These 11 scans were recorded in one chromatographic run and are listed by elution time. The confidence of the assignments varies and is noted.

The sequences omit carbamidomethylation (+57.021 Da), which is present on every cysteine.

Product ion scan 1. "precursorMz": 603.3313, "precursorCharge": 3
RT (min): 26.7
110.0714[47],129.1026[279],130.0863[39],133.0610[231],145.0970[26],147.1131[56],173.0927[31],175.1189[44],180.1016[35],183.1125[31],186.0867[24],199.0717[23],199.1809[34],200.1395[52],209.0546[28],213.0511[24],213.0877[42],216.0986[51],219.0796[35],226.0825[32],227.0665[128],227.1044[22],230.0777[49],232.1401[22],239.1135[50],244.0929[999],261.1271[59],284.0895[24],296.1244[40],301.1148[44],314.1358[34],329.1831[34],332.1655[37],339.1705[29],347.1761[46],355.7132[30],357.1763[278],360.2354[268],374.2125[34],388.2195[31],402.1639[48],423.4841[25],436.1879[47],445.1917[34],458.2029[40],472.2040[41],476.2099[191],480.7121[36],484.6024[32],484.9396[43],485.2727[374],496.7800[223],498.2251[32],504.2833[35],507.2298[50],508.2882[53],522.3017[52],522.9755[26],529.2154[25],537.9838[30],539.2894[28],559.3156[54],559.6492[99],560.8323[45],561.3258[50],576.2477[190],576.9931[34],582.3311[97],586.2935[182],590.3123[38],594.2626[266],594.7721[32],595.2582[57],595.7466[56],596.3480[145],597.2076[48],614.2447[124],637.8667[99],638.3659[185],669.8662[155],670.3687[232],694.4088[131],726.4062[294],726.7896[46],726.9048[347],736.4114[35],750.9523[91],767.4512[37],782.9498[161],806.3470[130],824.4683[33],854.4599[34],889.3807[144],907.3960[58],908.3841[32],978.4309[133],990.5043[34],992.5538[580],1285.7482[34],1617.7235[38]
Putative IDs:
* DQIIM[+15.9949]AKPAGGPKPPSGK - 0.99
Modified residues: oxidation on M5; Share of listed intensity explained: 54%; Species: Homo sapiens
Assigned peaks: 244.0929 is b2 | 992.5538 is y11 | 485.2727 is y5 | 726.9048 is y15(2+) iso1 | 726.4062 is y15(2+) | 129.1026 is y1-18 | 357.1763 is b3 | 670.3687 is y14(2+) iso1 | 496.7800 is y11(2+) | 782.9498 is y16(2+) | 669.8662 is y14(2+) | 596.3480 is y13(2+) | 694.4088 is y15-64(2+) | 227.0665 is b2-17 | 637.8667 is y14-64(2+) | 750.9523 is y16-64(2+) | 147.1131 is y1 | 508.2882 is internal-PAGGPK | 522.3017 is y16(3+) | 216.0986 is a2 | 347.1761 is internal-M[+15.9949]AK | 560.8323 is y12(2+) | 130.0863 is y1-17 | 332.1655 is internal-IM[+15.9949]A | 374.2125 is internal-IIM[+15.9949] | 329.1831 is a3 | 824.4683 is y9 | 226.0825 is b2-18 | 388.2195 is y4 | 355.7132 is y7(2+) | 339.1705 is b3-18 | 186.0867 is internal-AGG

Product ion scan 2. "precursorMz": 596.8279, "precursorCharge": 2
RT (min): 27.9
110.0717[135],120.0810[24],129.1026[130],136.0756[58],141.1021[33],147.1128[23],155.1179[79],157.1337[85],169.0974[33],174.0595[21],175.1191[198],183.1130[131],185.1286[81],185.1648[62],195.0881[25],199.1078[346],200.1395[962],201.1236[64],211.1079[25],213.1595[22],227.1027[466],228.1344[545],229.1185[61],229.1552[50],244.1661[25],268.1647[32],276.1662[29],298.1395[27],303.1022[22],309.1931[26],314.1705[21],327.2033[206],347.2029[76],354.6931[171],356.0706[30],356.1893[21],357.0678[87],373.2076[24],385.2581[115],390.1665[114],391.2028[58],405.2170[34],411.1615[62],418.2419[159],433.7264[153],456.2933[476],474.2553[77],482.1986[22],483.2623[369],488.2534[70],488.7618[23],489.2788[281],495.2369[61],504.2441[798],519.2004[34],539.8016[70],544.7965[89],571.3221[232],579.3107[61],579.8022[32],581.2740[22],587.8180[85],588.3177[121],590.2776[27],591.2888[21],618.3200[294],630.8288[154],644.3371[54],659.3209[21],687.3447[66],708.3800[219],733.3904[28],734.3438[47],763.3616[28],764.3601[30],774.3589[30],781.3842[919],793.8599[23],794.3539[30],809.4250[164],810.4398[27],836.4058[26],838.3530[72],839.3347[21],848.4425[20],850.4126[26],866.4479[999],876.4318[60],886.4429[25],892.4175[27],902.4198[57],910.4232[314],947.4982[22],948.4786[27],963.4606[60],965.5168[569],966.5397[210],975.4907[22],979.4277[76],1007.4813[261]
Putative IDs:
* NLVGTHDAPIR - 0.99
Modified residues: none; Share of listed intensity explained: 47%; Species: Homo sapiens
Assigned peaks: 866.4479 is y8 | 200.1395 is a2 | 965.5168 is y9 | 228.1344 is b2 | 456.2933 is y4 | 483.2623 is y9(2+) | 571.3221 is y5 | 708.3800 is y6 | 327.2033 is b3 | 175.1191 is y1 | 354.6931 is y6(2+) | 809.4250 is y7 | 433.7264 is y8(2+) | 110.0717 is H immonium | 588.3177 is precursor-17(2+) | 385.2581 is y3 | 587.8180 is precursor-18(2+) | 474.2553 is y9-18(2+) | 539.8016 is y10(2+) | 185.1648 is internal-LV-28 | 411.1615 is internal-GTHD | 405.2170 is y7(2+) | 169.0974 is internal-AP | 141.1021 is internal-AP-28 | 309.1931 is b3-18 | 211.1079 is b2-17 | 213.1595 is internal-LV | 947.4982 is y9-18 | 848.4425 is y8-18

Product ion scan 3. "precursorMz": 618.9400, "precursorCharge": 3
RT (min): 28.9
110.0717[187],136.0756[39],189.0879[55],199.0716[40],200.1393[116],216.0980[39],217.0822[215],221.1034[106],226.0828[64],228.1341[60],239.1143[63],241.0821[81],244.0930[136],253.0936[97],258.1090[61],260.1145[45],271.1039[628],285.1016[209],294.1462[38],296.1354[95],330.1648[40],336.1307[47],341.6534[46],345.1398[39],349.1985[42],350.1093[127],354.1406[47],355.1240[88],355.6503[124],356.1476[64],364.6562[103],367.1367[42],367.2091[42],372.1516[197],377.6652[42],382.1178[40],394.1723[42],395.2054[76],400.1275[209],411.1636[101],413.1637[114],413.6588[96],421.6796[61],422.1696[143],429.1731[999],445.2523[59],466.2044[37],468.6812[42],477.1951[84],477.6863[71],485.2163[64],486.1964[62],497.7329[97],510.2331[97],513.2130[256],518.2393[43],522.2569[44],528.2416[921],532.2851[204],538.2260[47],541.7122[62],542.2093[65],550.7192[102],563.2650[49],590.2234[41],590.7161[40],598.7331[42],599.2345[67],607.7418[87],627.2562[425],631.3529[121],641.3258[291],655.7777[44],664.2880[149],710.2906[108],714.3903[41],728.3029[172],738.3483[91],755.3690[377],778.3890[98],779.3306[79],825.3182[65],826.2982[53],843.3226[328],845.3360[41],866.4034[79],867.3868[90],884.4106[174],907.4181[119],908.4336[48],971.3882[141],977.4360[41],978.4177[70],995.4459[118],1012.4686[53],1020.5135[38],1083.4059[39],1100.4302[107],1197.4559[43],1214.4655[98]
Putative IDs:
* M[+15.9949]HDLNTDQENLVGTHD - 0.99
Modified residues: oxidation on M1; Share of listed intensity explained: 81%; Species: Homo sapiens
Assigned peaks: 429.1731 is y4 | 528.2416 is y5 | 271.1039 is y2 | 627.2562 is b5 | 755.3690 is y7 | 843.3226 is b7 | 641.3258 is y6 | 513.2130 is b4 | 217.0822 is internal-TD | 400.1275 is b3 | 285.1016 is b2 | 372.1516 is y3 | 110.0717 is H immonium | 884.4106 is y8 | 728.3029 is b6 | 664.2880 is b11(2+) | 422.1696 is b7(2+) | 971.3882 is b8 | 244.0930 is internal-DQ | 355.6503 is b6-18(2+) | 995.4459 is y9-17 | 200.1393 is internal-LN-28 | 413.1637 is b7-18(2+) | 710.2906 is b6-18 | 1100.4302 is b9 | 221.1034 is b2-64 | 364.6562 is b6(2+) | 550.7192 is b9(2+) | 411.1636 is y4-18 | 1214.4655 is b10 | 510.2331 is y5-18 | 253.0936 is y2-18 | 497.7329 is y9-18(2+) | 413.6588 is b7-17(2+) | 296.1354 is internal-GTH | 738.3483 is y7-17 | 867.3868 is y8-17 | 607.7418 is b10(2+) | 477.1951 is b8-18(2+) | 779.3306 is b7-64 | 866.4034 is y8-18 | 395.2054 is internal-VGTH | 477.6863 is b8-17(2+) | 825.3182 is b7-18 | 542.2093 is b9-17(2+) | 485.2163 is a4 | 239.1143 is internal-TH | 541.7122 is b9-18(2+) | 486.1964 is b8(2+) | 258.1090 is internal-QE | 228.1341 is internal-LN | 189.0879 is internal-TD-28 | 1012.4686 is y9 | 826.2982 is b7-17 | 336.1307 is b3-64 | 354.1406 is y3-18 | 1197.4559 is b10-17 | 598.7331 is b10-18(2+) | 382.1178 is b3-18 | 199.0716 is internal-TD-18 | 345.1398 is internal-TDQ | 216.0980 is internal-NT | 1083.4059 is b9-17

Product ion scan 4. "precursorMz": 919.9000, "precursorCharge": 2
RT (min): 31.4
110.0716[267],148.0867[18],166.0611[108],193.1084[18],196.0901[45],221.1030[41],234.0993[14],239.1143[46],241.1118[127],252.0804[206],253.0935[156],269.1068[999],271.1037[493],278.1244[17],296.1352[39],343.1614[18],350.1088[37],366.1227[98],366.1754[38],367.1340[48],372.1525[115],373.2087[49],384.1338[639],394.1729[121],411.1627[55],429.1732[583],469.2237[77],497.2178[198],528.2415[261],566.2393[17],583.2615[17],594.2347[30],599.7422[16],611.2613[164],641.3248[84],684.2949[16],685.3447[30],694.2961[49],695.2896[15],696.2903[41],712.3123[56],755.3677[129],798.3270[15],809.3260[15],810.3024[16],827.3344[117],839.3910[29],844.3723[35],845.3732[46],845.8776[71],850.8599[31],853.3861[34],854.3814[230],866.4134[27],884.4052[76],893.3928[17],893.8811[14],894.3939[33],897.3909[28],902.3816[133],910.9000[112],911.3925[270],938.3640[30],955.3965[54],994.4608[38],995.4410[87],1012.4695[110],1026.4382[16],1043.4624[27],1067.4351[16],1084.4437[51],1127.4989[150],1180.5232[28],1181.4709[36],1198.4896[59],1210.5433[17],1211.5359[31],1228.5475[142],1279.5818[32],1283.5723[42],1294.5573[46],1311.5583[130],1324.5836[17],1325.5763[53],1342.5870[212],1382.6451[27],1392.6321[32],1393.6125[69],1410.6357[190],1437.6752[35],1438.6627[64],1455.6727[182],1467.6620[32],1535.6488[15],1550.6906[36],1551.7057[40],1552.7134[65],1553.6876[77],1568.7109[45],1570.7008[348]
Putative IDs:
* MHDLNTDQENLVGTHD - 0.90
Modified residues: none; Share of listed intensity explained: 85%; Species: Homo sapiens
Assigned peaks: 269.1068 is b2 | 384.1338 is b3 | 429.1732 is y4 | 271.1037 is y2 | 1570.7008 is y14 | 911.3925 is precursor-17(2+) | 110.0716 is H immonium | 528.2415 is y5 | 854.3814 is y15(2+) | 1342.5870 is y12 | 497.2178 is b4 | 1410.6357 is b12 | 1455.6727 is y13 | 611.2613 is b5 | 253.0935 is y2-18 | 1127.4989 is y10 | 1228.5475 is y11 | 1311.5583 is b11 | 755.3677 is y7 | 241.1118 is a2 | 827.3344 is b7 | 372.1525 is y3 | 910.9000 is precursor-18(2+) | 1012.4695 is y9 | 366.1227 is b3-18 | 995.4410 is y9-17 | 641.3248 is y6 | 469.2237 is a4 | 1553.6876 is y14-17 | 884.4052 is y8 | 845.8776 is y15-17(2+) | 1393.6125 is b12-17 | 1552.7134 is b14-18 iso2 | 1198.4896 is b10 | 712.3123 is b6 | 411.1627 is y4-18 | 955.3965 is b8 | 1325.5763 is y12-17 | 1084.4437 is b9 | 694.2961 is b6-18 | 239.1143 is internal-TH | 845.3732 is y15-18(2+) | 1568.7109 is b14 | 1283.5723 is a11 | 221.1030 is internal-TH-18 | 1551.7057 is b14-18 iso1 | 296.1352 is internal-GTH | 994.4608 is y9-18 | 366.1754 is internal-HDL | 1550.6906 is b14-18 | 1437.6752 is y13-18 | 844.3723 is b15-18(2+) | 853.3861 is b15(2+) | 1467.6620 is b13 | 1392.6321 is b12-18 | 938.3640 is b8-17 | 594.2347 is b5-17 | 1382.6451 is a12 | 343.1614 is internal-DLN | 1210.5433 is y11-18 | 1324.5836 is y12-18 | 278.1244 is internal-GTH-18 | 810.3024 is b7-17 | 599.7422 is b10(2+) | 695.2896 is b6-17 | 809.3260 is b7-18

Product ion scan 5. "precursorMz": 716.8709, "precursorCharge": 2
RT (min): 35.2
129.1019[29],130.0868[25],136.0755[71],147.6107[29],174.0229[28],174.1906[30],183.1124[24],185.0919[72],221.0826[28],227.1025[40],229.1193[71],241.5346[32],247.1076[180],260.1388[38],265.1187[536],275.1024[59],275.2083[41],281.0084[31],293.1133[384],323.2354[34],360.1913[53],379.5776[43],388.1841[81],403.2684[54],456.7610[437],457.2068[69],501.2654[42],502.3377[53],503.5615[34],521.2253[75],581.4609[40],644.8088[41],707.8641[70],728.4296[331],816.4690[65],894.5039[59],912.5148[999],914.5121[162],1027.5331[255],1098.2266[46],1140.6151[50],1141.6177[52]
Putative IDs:
* EYLDPSPEVQKK - 0.99
Modified residues: none; Share of listed intensity explained: 79%; Species: Homo sapiens
Assigned peaks: 912.5148 is y8 | 265.1187 is a2 | 456.7610 is y8(2+) | 293.1133 is b2 | 728.4296 is y6 | 1027.5331 is y9 | 388.1841 is b3-18 | 521.2253 is b4 | 185.0919 is internal-PS | 136.0755 is Y immonium | 229.1193 is internal-LD | 707.8641 is precursor-18(2+) | 275.1024 is b2-18 | 894.5039 is y8-18 | 403.2684 is y3 | 502.3377 is y4 | 1141.6177 is y10 iso1 | 1140.6151 is y10 | 275.2083 is y2 | 227.1025 is internal-PE | 129.1019 is y1-18 | 130.0868 is y1-17

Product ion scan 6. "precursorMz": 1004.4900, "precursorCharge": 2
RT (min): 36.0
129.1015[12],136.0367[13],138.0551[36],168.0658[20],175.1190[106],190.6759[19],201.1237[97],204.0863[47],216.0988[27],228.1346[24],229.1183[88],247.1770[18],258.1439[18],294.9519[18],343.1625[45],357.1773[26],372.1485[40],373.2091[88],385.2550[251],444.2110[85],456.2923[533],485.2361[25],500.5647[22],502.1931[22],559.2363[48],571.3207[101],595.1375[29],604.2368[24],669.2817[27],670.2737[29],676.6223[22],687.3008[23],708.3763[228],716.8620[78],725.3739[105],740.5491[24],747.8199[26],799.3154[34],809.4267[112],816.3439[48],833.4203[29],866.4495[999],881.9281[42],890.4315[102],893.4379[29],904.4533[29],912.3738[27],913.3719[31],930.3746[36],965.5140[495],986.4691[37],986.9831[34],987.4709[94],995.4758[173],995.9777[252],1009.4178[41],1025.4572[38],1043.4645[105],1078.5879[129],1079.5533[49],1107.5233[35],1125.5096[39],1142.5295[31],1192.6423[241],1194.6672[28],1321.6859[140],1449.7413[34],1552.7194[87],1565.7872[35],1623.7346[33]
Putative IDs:
* DLNTDQENLVGTHDAPIR - 0.99
Modified residues: none; Share of listed intensity explained: 85%; Species: Homo sapiens
Assigned peaks: 866.4495 is y8 | 456.2923 is y4 | 965.5140 is y9 | 995.9777 is precursor-17(2+) | 385.2550 is y3 | 1192.6423 is y11 | 708.3763 is y6 | 995.4758 is precursor-18(2+) | 1321.6859 is y12 | 1078.5879 is y10 | 809.4267 is y7 | 175.1190 is y1 | 725.3739 is y13(2+) | 1043.4645 is b9 | 890.4315 is y16(2+) | 571.3207 is y5 | 201.1237 is a2 | 229.1183 is b2 | 444.2110 is b4 | 716.8620 is y13-17(2+) | 559.2363 is b5 | 816.3439 is b7 | 343.1625 is b3 | 881.9281 is y16-17(2+) | 372.1485 is internal-QEN | 1125.5096 is b10-17 | 1025.4572 is b9-18 | 930.3746 is b8 | 1449.7413 is y13 | 799.3154 is b7-17 | 1623.7346 is b15 | 1142.5295 is b10 | 913.3719 is b8-18 iso1 | 670.2737 is b6-17 | 833.4203 is y15(2+) | 216.0988 is internal-NT | 912.3738 is b8-18 | 669.2817 is b6-18 | 357.1773 is internal-ENL | 485.2361 is internal-QENL | 228.1346 is internal-LN | 687.3008 is b6 | 258.1439 is internal-VGT

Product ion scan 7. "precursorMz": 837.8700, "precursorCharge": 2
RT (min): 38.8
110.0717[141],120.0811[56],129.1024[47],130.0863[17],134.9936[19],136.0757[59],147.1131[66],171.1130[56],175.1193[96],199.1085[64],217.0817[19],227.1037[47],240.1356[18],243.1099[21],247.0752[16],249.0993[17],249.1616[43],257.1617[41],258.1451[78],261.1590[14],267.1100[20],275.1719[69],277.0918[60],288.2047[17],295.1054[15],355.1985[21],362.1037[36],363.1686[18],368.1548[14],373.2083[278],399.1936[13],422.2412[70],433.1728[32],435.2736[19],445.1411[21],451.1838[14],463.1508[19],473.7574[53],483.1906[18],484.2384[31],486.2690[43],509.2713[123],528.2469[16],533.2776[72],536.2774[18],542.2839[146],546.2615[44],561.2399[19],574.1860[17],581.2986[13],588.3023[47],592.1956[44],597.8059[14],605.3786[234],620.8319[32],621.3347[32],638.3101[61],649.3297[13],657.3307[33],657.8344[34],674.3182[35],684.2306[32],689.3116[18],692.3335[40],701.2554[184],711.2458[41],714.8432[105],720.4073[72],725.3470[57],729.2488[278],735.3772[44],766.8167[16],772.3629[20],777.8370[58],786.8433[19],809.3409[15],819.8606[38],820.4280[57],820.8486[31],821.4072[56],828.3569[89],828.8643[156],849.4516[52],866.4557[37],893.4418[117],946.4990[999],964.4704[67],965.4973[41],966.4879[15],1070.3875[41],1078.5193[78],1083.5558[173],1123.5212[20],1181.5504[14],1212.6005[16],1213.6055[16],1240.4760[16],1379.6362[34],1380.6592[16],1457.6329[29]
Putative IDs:
* MDDTEHPEDGIFIR - 0.90
Modified residues: none; Share of listed intensity explained: 57%; Species: Homo sapiens
Assigned peaks: 946.4990 is y8 | 729.2488 is b6 | 605.3786 is y5 | 701.2554 is a6 | 1083.5558 is y9 | 828.8643 is precursor-18(2+) | 542.2839 is y9(2+) | 110.0717 is H immonium | 714.8432 is y12(2+) | 175.1193 is y1 | 533.2776 is y9-18(2+) | 720.4073 is y6 | 199.1085 is internal-PE-28 | 120.0811 is F immonium | 171.1130 is internal-GI | 473.7574 is y8(2+) | 849.4516 is y7 | 227.1037 is internal-PE | 592.1956 is b5 | 1070.3875 is b9 | 711.2458 is b6-18 | 362.1037 is b3 | 657.8344 is y11(2+) iso1 | 657.3307 is y11(2+) | 445.1411 is b4-18 | 772.3629 is y13(2+) | 267.1100 is internal-EH | 217.0817 is internal-DT | 463.1508 is b4 | 435.2736 is y3 | 249.0993 is internal-EH-18 | 574.1860 is b5-18 | 288.2047 is y2 | 1213.6055 is y10 iso1 | 247.0752 is b2 | 1240.4760 is b11 | 1212.6005 is y10 | 261.1590 is internal-IF | 597.8059 is y10-18(2+) | 368.1548 is internal-TEH

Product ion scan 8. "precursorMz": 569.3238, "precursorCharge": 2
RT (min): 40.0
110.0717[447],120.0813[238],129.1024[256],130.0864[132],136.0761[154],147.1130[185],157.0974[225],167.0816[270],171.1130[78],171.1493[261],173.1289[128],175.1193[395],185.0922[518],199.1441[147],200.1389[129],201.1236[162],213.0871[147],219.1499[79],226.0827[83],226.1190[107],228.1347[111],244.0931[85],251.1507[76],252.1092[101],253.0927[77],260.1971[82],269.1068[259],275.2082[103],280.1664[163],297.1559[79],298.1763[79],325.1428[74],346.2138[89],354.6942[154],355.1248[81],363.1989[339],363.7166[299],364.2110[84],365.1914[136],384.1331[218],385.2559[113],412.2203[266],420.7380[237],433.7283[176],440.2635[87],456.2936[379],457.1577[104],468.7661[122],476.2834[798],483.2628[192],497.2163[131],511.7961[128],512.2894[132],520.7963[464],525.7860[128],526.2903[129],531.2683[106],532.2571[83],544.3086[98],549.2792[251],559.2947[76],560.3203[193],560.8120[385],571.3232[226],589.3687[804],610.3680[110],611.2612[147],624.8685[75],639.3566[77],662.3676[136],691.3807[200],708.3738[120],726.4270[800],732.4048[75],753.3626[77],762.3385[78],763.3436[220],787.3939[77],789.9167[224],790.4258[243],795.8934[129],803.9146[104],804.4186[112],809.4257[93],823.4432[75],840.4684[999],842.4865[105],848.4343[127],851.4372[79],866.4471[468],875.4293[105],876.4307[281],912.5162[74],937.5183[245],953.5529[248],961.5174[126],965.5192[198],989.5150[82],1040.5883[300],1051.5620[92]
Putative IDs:
* PSINHILSTR - 0.99
Modified residues: none; Share of listed intensity explained: 52%; Species: Homo sapiens
Assigned peaks: 840.4684 is y7 | 589.3687 is y5 | 726.4270 is y6 | 476.2834 is y4 | 185.0922 is b2 | 520.7963 is y9(2+) | 110.0717 is H immonium | 175.1193 is y1 | 560.8120 is precursor-17(2+) | 363.1989 is y3 | 1040.5883 is y9 | 363.7166 is y6(2+) | 167.0816 is b2-18 | 412.2203 is b4 | 549.2792 is b5 | 953.5529 is y8 | 420.7380 is y7(2+) | 157.0974 is a2 | 560.3203 is precursor-18(2+) | 280.1664 is b3-18 | 201.1236 is internal-SI | 365.1914 is internal-INH | 662.3676 is b6 | 200.1389 is internal-IN-28 | 173.1289 is internal-SI-28 | 511.7961 is y9-18(2+) | 468.7661 is y8-17(2+) | 228.1347 is internal-IN | 531.2683 is b5-18 | 252.1092 is internal-NH | 532.2571 is b5-17 | 298.1763 is b3 | 251.1507 is internal-HI | 823.4432 is y7-17

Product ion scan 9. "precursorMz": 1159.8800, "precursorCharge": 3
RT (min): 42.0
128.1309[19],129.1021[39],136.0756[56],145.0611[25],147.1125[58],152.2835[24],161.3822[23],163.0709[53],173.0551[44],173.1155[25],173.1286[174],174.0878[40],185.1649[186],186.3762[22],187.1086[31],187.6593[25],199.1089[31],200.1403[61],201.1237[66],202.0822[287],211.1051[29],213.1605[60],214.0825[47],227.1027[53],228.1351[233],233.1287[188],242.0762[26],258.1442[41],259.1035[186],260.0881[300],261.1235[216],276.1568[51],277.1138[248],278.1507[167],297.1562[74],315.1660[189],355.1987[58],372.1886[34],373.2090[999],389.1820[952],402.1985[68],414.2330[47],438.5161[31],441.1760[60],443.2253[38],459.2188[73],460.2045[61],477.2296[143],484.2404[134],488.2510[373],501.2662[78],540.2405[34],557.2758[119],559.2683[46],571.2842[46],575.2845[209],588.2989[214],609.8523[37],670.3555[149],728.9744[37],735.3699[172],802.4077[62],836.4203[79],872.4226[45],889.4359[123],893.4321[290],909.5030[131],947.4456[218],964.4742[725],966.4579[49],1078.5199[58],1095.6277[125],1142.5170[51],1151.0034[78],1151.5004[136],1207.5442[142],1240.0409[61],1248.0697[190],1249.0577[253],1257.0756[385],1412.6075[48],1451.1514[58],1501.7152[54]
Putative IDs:
* [+42.0106]-VMVTGSWDQTVKLWDPRTPCNAGTFSQPEK - 0.80
* VMVTGSWDQTVK[+42.0106]LWDPRTPCNAGTFSQPEK - 0.10
These differ only in where the modification sits.
Species: Homo sapiens
Assigned peaks, assuming the first: 373.2090 is y3 | 964.4742 is y9 | 893.4321 is y8 | 947.4456 is y9-17 | 588.2989 is y5 | 735.3699 is y6 | 484.2404 is y4-17 | 836.4203 is y7 | 501.2662 is y4 | 1078.5199 is y10 | 147.1125 is y1 | 355.1987 is y3-18 | 276.1568 is y2 | 258.1442 is y2-18 | 129.1021 is y1-18 | 372.1886 is b3 | 187.1086 is y3(2+)

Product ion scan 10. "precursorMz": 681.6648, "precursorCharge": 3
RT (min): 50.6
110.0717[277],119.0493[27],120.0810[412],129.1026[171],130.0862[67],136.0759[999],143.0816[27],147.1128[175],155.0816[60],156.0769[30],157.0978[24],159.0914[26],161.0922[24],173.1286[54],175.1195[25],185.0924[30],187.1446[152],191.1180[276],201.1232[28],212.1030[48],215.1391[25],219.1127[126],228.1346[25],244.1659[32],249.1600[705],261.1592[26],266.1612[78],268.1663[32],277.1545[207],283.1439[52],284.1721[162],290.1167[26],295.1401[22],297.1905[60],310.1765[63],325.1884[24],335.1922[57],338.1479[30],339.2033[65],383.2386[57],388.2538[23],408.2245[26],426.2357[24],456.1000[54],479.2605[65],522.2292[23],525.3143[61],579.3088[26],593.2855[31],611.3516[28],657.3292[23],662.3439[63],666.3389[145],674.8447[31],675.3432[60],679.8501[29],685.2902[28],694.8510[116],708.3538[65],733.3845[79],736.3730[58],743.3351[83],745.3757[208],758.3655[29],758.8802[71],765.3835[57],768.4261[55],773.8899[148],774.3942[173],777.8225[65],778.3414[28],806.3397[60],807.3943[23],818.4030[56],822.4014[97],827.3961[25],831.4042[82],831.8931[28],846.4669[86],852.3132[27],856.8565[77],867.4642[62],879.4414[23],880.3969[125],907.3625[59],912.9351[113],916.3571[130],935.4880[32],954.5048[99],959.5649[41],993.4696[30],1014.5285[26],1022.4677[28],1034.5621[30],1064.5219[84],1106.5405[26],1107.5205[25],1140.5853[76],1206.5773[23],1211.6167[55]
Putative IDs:
* AFYDPTHAWSGGLDHQLK - 0.99
Modified residues: none; Share of listed intensity explained: 43%; Species: Homo sapiens
Assigned peaks: 136.0759 is Y immonium | 120.0810 is F immonium | 110.0717 is H immonium | 191.1180 is a2 | 147.1128 is y1 | 774.3942 is y14(2+) iso1 | 129.1026 is y1-18 | 773.8899 is y14(2+) | 219.1127 is b2 | 912.9351 is y16(2+) | 954.5048 is y9 | 822.4014 is y15-18(2+) | 831.4042 is y15(2+) | 1140.5853 is y10 | 130.0862 is y1-17 | 867.4642 is y8 | 525.3143 is y4 | 765.3835 is y14-17(2+) | 1211.6167 is y11 | 593.2855 is internal-PTHAW | 674.8447 is y12(2+) | 159.0914 is W immonium | 228.1346 is internal-GGL | 388.2538 is y3

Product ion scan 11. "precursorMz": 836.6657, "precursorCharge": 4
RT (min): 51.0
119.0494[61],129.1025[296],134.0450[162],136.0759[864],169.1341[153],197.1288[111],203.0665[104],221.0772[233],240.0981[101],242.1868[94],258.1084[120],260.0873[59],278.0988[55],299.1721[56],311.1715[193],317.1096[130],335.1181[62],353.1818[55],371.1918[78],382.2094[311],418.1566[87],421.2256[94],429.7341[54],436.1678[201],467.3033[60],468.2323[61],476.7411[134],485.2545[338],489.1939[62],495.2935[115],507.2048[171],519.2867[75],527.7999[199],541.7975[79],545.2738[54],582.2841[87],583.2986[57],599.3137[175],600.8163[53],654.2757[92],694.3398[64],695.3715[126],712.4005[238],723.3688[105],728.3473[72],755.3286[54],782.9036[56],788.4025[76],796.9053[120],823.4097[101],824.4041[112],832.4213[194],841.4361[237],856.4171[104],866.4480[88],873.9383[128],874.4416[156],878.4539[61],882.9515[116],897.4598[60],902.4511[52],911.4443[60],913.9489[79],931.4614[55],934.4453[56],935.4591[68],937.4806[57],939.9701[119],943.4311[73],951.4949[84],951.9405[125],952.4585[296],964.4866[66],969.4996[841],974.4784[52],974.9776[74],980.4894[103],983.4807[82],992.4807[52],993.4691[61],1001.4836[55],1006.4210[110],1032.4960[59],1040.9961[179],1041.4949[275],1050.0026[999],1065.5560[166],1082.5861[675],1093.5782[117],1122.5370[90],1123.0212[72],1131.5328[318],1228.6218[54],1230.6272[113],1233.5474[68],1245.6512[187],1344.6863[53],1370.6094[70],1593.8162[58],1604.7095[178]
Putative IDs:
* LKENNIEQIYPVNAISFHNIHNTFATGGSD - 0.99
Modified residues: none; Share of listed intensity explained: 70%; Species: Homo sapiens
Assigned peaks: 1050.0026 is y20(2+) | 136.0759 is Y immonium | 969.4996 is b8 | 1082.5861 is b9 | 485.2545 is b8(2+) | 1131.5328 is y21(2+) | 382.2094 is internal-PVNA | 1041.4949 is y20-17(2+) | 712.4005 is b6 | 841.4361 is b7 | 221.0772 is y2 | 436.1678 is y5 | 311.1715 is internal-PVN | 1245.6512 is b10 | 1040.9961 is y20-18(2+) | 1604.7095 is y15 | 599.3137 is b5 | 507.2048 is y6 | 1065.5560 is b9-17 | 134.0450 is y1 | 169.1341 is internal-PV-28 | 476.7411 is b8-17(2+) | 317.1096 is y4-18 | 695.3715 is b6-17 | 951.9405 is y18(2+) | 258.1084 is internal-EQ | 495.2935 is internal-PVNAI | 197.1288 is internal-PV | 1006.4210 is y10 | 203.0665 is y2-18 | 240.0981 is internal-EQ-18 | 242.1868 is b2 | 421.2256 is b7(2+) | 654.2757 is y7 | 1122.5370 is y21-18(2+) | 582.2841 is b5-17 | 418.1566 is y5-18 | 951.4949 is b8-18 | 541.7975 is b9(2+) | 371.1918 is internal-IEQ | 943.4311 is y18-17(2+) | 1123.0212 is y21-17(2+) | 1370.6094 is y13 | 1233.5474 is y12 | 489.1939 is y6-18 | 335.1181 is y4 | 897.4598 is b23(3+) | 260.0873 is y3-18 | 299.1721 is internal-NAI | 1001.4836 is y19(2+) | 353.1818 is internal-IEQ-18 | 278.0988 is y3 | 755.3286 is y8 | 1228.6218 is b10-17

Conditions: organism=Homo sapiens. The data were collected using HCD fragmentation.